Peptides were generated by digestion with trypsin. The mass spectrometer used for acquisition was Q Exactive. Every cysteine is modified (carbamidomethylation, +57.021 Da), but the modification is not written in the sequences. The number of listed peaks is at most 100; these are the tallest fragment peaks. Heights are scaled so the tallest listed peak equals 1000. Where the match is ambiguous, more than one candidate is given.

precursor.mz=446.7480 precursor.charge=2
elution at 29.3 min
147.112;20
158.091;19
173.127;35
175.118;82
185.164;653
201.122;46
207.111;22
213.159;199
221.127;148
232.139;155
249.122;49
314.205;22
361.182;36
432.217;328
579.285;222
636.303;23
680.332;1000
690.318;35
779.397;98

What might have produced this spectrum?
LVTFAEGR (confident, 99%)

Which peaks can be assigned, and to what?
y1-NH3+ 158.091
VT-CO internal 173.127
y1+ 175.118
a2+ 185.164
VT internal 201.122
b2+ 213.159
TF-CO internal 221.127
y2+ 232.139
TF internal 249.122
b3+ 314.205
y3+ 361.182
y4+ 432.217
y5+ 579.285
y6+ 680.332
y7+ 779.397

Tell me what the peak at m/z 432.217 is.
The identity of the m/z 432.217 peak is y4+: the last 4 residues (AEGR), charge 1+.

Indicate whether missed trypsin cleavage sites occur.
Missed cleavages: none.

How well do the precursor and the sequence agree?
Calculation gives m/z 446.7480, hence an error of 0.0 ppm.